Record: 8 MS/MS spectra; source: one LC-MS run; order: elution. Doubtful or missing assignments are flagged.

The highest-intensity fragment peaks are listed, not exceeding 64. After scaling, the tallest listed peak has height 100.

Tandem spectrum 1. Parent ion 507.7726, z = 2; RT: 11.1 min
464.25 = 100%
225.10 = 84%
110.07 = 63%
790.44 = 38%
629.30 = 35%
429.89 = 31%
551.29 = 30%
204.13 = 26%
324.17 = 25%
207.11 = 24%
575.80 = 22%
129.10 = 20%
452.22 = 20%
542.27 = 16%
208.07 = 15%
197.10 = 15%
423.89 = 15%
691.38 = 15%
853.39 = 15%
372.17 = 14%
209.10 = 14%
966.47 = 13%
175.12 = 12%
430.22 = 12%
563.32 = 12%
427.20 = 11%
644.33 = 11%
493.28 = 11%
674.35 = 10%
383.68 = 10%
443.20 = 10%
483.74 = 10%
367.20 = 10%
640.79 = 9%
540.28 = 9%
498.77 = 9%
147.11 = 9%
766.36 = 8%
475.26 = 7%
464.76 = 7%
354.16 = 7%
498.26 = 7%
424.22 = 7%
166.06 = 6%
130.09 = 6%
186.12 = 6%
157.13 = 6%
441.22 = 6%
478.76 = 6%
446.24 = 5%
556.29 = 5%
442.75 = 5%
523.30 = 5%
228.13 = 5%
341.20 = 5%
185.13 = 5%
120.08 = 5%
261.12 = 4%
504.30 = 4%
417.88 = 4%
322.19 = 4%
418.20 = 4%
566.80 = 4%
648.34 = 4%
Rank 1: SHVQVPYGK
How sure: near certain
Theoretical neutral mass: 1013.5294 Da; Matched intensity: 55%; Species: Akkermansia muciniphila
Fragment assignments: 147.11 [y1], 204.13 [y2], 367.20 [y3], 464.25 [y4], 563.32 [y5], 691.38 [y6], 790.44 [y7], 225.10 [b2], 324.17 [b3], 452.22 [b4], 551.29 [b5], 648.34 [b6], 129.10 [y1-H2O], 130.09 [y1-NH3], 186.12 [y2-H2O], 446.24 [y4-H2O], 674.35 [y6-NH3], 197.10 [a2], 523.30 [a5], 498.77 [precursor-H2O^2], 228.13 [VQ internal], 261.12 [PY internal], 110.07 [imm. H]
Probable co-eluting peptide: SFHAILSHSTHER, 3+, precursor 507.92. Ions: 175.12 [y1], 372.17 [b3], 441.22 [y3], 443.20 [b4], 542.27 [y4], 556.29 [b5], 629.30 [y5], 766.36 [y6], 853.39 [y7], 966.47 [y8]

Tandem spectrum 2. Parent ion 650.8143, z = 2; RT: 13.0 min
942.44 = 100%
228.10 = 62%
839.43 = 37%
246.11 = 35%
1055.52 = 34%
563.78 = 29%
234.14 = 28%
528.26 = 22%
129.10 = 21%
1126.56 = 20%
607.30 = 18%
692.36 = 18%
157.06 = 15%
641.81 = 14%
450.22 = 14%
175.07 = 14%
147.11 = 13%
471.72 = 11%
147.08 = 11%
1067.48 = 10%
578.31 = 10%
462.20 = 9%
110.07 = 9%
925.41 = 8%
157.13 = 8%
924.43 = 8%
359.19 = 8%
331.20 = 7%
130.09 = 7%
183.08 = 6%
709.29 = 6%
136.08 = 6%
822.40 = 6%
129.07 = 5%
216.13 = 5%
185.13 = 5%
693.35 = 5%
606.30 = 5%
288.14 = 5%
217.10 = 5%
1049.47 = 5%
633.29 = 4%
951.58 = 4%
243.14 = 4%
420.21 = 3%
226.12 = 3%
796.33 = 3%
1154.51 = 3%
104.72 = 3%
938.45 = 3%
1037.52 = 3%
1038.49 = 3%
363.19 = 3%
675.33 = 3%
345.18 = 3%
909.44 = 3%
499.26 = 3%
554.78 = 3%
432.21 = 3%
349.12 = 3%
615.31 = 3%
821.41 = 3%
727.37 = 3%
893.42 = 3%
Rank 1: SSALCFNKSESK
How sure: near certain
Theoretical neutral mass: 1299.6129 Da; Matched intensity: 89%; Species: Akkermansia muciniphila
Fragment assignments: 147.11 [y1], 234.14 [y2], 363.19 [y3], 450.22 [y4], 578.31 [y5], 692.36 [y6], 839.43 [y7], 420.21 [y7^2], 942.44 [y8], 471.72 [y8^2], 1055.52 [y9], 528.26 [y9^2], 1126.56 [y10], 563.78 [y10^2], 607.30 [y11^2], 175.07 [b2], 246.11 [b3], 359.19 [b4], 462.20 [b5], 938.45 [b9], 1067.48 [b10], 1154.51 [b11], 129.10 [y1-H2O], 130.09 [y1-NH3], 216.13 [y2-H2O], 345.18 [y3-H2O], 432.21 [y4-H2O], 675.33 [y6-NH3], 821.41 [y7-H2O], 822.40 [y7-NH3], 924.43 [y8-H2O], 925.41 [y8-NH3], 1038.49 [y9-NH3], 554.78 [y10-H2O^2], 157.06 [b2-H2O], 228.10 [b3-H2O], 1049.47 [b10-H2O], 147.08 [a2], 331.20 [a4], 641.81 [precursor-H2O^2], 157.13 [AL-CO internal], 185.13 [AL internal], 217.10 [LC internal], 243.14 [NK internal], 288.14 [ALC internal]

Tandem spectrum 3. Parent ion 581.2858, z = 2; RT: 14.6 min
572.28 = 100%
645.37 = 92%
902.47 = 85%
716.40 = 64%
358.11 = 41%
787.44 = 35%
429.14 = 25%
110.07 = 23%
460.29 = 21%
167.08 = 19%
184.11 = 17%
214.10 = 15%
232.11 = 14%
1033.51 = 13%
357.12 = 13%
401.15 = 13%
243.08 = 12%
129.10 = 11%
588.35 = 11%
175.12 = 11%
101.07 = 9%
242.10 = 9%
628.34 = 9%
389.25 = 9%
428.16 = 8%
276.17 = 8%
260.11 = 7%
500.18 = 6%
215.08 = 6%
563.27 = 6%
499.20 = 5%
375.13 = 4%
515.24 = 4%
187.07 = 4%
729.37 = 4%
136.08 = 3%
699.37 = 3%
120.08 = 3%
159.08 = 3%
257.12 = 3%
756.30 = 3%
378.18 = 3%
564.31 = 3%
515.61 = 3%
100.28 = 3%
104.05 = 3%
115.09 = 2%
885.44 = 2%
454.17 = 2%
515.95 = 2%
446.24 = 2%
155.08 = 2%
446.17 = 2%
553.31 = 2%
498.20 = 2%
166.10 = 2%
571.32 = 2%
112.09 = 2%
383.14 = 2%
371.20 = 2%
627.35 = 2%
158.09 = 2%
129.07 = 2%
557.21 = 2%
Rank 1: QMDAAGQALTR
How sure: near certain
Theoretical neutral mass: 1160.5608 Da; Matched intensity: 80%; Species: Akkermansia muciniphila
Fragment assignments: 175.12 [y1], 276.17 [y2], 389.25 [y3], 460.29 [y4], 588.35 [y5], 645.37 [y6], 716.40 [y7], 787.44 [y8], 902.47 [y9], 1033.51 [y10], 260.11 [b2], 375.13 [b3], 446.17 [b4], 158.09 [y1-NH3], 571.32 [y5-NH3], 628.34 [y6-NH3], 699.37 [y7-NH3], 885.44 [y9-NH3], 242.10 [b2-H2O], 243.08 [b2-NH3], 357.12 [b3-H2O], 358.11 [b3-NH3], 428.16 [b4-H2O], 429.14 [b4-NH3], 499.20 [b5-H2O], 500.18 [b5-NH3], 557.21 [b6-NH3], 756.30 [b8-NH3], 101.07 [a1], 232.11 [a2], 572.28 [precursor-H2O^2], 129.07 [AG internal], 159.08 [DA-CO internal], 187.07 [DA internal], 257.12 [AGQ internal], 104.05 [imm. M], 112.09 [imm. R-NH3]

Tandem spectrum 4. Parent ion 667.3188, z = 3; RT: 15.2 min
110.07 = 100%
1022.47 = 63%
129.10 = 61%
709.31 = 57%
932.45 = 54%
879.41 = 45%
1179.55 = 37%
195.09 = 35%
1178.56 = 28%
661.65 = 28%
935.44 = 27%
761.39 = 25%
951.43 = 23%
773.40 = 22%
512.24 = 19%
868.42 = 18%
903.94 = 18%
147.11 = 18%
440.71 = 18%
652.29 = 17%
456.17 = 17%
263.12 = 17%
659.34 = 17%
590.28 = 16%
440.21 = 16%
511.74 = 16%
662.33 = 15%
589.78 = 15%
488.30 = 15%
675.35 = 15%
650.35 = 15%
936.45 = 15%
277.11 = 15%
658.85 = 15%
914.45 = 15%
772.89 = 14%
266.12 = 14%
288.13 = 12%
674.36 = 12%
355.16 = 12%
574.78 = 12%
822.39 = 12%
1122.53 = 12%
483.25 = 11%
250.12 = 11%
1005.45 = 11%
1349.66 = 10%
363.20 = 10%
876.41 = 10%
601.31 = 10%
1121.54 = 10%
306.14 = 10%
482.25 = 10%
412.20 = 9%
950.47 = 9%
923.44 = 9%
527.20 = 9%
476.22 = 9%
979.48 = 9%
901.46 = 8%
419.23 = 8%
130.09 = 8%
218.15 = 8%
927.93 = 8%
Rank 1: HEEELLQGSMDQSLIDR
How sure: toss-up
Fragment assignments: 879.41 [b7], 440.21 [b7^2], 936.45 [b8], 512.24 [b9^2], 1005.45 [b9-H2O], 110.07 [imm. H], 440.71 [b7^2+i]

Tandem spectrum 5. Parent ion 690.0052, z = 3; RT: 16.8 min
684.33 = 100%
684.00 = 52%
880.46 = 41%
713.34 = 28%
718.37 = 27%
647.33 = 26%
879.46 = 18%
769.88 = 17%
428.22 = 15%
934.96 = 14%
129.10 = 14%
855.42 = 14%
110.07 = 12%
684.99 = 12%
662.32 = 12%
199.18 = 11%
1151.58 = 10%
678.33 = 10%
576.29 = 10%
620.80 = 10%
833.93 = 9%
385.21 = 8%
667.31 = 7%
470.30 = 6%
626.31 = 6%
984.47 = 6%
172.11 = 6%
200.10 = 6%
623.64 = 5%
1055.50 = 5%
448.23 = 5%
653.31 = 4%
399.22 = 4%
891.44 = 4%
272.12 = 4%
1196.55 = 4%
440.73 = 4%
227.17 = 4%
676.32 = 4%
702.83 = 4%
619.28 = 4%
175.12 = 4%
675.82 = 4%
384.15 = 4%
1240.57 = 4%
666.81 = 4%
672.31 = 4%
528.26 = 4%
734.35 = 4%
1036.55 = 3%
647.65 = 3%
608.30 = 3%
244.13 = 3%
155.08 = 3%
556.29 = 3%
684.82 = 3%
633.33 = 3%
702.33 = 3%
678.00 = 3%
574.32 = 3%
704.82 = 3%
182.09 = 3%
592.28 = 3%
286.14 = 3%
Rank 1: QASDKLGQGGAAEHAAQAVCR
How sure: near certain
Theoretical neutral mass: 2066.9916 Da; Matched intensity: 69%; Species: Akkermansia muciniphila
Fragment assignments: 175.12 [y1], 448.23 [y4], 576.29 [y5], 647.33 [y6], 718.37 [y7], 855.42 [y8], 428.22 [y8^2], 984.47 [y9], 1055.50 [y10], 528.26 [y10^2], 592.28 [y12^2], 1240.57 [y13], 620.80 [y13^2], 684.82 [y14^2], 713.34 [y15^2], 769.88 [y16^2], 833.93 [y17^2], 891.44 [y18^2], 934.96 [y19^2], 623.64 [y19^3], 200.10 [b2], 675.82 [b14^2], 676.32 [y14-NH3^2], 704.82 [y15-NH3^2], 182.09 [b2-H2O], 384.15 [b4-H2O], 626.31 [b6-NH3], 1196.55 [b13-NH3], 666.81 [b14-H2O^2], 667.31 [b14-NH3^2], 702.33 [b15-H2O^2], 702.83 [b15-NH3^2], 172.11 [a2], 684.00 [precursor-H2O^3], 684.33 [precursor-NH3^3], 244.13 [DK internal], 272.12 [AAE internal], 110.07 [imm. H]

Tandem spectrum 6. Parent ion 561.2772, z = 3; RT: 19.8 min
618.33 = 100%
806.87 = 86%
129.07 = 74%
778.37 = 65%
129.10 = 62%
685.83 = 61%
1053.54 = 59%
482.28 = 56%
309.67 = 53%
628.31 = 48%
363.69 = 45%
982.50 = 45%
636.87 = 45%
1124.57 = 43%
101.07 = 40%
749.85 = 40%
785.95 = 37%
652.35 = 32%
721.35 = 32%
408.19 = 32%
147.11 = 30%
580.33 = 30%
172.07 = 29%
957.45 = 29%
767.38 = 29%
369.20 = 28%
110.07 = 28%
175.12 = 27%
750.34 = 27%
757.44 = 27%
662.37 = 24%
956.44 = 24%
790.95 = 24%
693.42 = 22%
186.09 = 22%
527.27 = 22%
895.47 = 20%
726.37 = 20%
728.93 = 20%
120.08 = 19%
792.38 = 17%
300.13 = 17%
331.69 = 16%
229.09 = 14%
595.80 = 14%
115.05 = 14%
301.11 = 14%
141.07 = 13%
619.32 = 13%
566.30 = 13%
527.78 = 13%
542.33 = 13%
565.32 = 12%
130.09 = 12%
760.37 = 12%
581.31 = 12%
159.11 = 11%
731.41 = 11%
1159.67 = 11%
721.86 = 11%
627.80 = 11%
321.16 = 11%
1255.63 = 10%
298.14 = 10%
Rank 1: VSELHEFNPM[Oxidation]LGHR
How sure: very likely
Theoretical neutral mass: 1680.8042 Da; Matched intensity: 22%; Species: Akkermansia muciniphila
Fragment assignments: 175.12 [y1], 369.20 [y3], 482.28 [y4], 726.37 [y6], 363.69 [y6^2], 956.44 [b8], 685.83 [b12^2], 565.32 [y5-CH4SO], 662.37 [y6-CH4SO], 331.69 [y6-CH4SO^2], 298.14 [b3-H2O], 159.11 [a2], 110.07 [imm. H], 120.08 [imm. F], 957.45 [b8+i]

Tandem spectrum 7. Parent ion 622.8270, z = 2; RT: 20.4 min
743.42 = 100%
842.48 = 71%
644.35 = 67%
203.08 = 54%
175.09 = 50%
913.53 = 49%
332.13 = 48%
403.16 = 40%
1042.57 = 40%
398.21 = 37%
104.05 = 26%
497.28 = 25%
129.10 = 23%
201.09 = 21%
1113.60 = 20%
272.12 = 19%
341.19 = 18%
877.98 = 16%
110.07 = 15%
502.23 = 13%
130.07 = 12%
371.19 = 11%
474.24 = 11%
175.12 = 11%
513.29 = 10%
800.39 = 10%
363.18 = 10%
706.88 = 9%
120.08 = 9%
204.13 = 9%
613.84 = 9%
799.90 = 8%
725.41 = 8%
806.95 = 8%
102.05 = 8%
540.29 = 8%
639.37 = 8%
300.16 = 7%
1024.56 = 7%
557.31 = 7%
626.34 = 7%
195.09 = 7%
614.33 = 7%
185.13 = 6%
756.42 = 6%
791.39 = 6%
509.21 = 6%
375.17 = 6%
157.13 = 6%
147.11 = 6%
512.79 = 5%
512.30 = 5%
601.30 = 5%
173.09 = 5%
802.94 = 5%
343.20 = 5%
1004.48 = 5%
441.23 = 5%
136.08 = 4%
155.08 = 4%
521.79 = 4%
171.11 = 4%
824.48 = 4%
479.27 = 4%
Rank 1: MAEAVVFVGHGK
How sure: near certain
Theoretical neutral mass: 1243.6383 Da; Matched intensity: 80%; Species: Akkermansia muciniphila
Fragment assignments: 147.11 [y1], 204.13 [y2], 341.19 [y3], 398.21 [y4], 497.28 [y5], 644.35 [y6], 743.42 [y7], 842.48 [y8], 913.53 [y9], 1042.57 [y10], 521.79 [y10^2], 1113.60 [y11], 557.31 [y11^2], 203.08 [b2], 332.13 [b3], 403.16 [b4], 502.23 [b5], 601.30 [b6], 129.10 [y1-H2O], 1024.56 [y10-H2O], 512.79 [y10-H2O^2], 175.09 [a2], 375.17 [a4], 474.24 [a5], 171.11 [AV internal], 173.09 [AE-CO internal], 195.09 [GH internal], 201.09 [AE internal], 272.12 [AEA internal], 300.16 [EAV internal], 371.19 [AEAV internal], 441.23 [FVGH internal], 102.05 [imm. E], 104.05 [imm. M], 110.07 [imm. H], 120.08 [imm. F]

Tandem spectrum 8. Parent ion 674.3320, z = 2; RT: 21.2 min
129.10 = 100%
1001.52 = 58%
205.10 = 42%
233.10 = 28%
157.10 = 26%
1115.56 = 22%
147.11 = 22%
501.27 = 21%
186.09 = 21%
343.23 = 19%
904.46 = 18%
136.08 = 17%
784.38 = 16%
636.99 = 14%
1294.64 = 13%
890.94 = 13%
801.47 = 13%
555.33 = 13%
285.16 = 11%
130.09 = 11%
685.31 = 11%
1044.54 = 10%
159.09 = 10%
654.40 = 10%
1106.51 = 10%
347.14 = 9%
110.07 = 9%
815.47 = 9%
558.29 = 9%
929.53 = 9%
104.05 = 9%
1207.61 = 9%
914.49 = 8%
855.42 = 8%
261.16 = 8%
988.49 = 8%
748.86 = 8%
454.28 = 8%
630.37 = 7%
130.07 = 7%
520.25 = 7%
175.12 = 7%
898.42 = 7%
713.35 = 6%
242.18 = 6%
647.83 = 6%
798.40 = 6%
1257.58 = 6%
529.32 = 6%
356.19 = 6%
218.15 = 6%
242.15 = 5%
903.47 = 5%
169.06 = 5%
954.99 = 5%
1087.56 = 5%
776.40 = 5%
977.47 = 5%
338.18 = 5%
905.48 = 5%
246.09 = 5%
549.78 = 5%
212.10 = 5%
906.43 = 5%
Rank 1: TMNPCFVTHVAK
How sure: near certain
Theoretical neutral mass: 1346.6475 Da; Matched intensity: 53%; Species: Akkermansia muciniphila
Fragment assignments: 147.11 [y1], 218.15 [y2], 454.28 [y4], 555.33 [y5], 654.40 [y6], 801.47 [y7], 904.46 [y8], 1001.52 [y9], 501.27 [y9^2], 1115.56 [y10], 558.29 [y10^2], 233.10 [b2], 347.14 [b3], 129.10 [y1-H2O], 130.09 [y1-NH3], 549.78 [y10-NH3^2], 205.10 [a2], 338.18 [VTH internal], 685.31 [PCFVTH internal], 104.05 [imm. M], 110.07 [imm. H]
Probable co-eluting peptide: IKGQVAMSYDNGKTWPVK, 3+, precursor 674.69. Ions: 343.23 [y3], 815.47 [y7], 929.53 [y8], 1044.54 [y9], 1207.61 [y10], 1294.64 [y11]

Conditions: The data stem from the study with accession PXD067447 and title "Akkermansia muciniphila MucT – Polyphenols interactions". Sample organism: Akkermansia muciniphila ATCC BAA-835. Digestion protease: trypsin. Instrument: Orbitrap Exploris 480; fragmentation: HCD.